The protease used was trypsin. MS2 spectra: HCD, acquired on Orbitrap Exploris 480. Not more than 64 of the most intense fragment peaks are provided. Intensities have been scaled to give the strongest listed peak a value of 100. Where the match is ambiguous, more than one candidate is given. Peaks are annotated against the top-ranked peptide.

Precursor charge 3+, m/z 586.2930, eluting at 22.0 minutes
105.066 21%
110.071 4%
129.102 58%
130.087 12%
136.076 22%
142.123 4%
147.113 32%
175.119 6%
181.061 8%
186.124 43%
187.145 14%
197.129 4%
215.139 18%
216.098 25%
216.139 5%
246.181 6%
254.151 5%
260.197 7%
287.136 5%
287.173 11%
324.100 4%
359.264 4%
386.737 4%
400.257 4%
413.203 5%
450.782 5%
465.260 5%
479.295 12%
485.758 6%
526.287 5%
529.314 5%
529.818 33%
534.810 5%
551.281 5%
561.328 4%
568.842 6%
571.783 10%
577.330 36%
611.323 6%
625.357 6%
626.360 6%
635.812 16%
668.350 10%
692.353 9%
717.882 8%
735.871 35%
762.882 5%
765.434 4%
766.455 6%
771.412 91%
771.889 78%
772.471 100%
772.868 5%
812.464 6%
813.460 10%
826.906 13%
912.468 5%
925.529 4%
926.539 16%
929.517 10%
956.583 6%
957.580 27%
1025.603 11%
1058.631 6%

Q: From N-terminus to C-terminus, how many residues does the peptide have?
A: Length: 15 residues.

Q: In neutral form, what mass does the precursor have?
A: Taking the proton mass 1.00728 off the m/z and then multiplying by 3 gives 1755.857 Da.

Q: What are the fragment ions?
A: y1 +R (175.119); y7²⁺ (485.758); y9²⁺ +GD (571.783); y10²⁺ +Q (635.812); y11²⁺ +I (692.353); y12²⁺ +S (735.871); b2 +SQ (216.098); b3 +A (287.136); y13-NH3²⁺ (762.882); y14-NH3²⁺ (826.906); immonium Y (136.076)

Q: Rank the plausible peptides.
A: SQASIQGDRYVFTER
Match probability: 0.99
Also possible: nothing close
Likely co-fragmented peptide: LTGKPLSDLVK/2 at m/z 585.86, with y1 (147.113); b2 (215.139); y2 (246.181); y3 (359.264); b4 (400.257); y5 (561.328); b9 (925.529); y9 (956.583)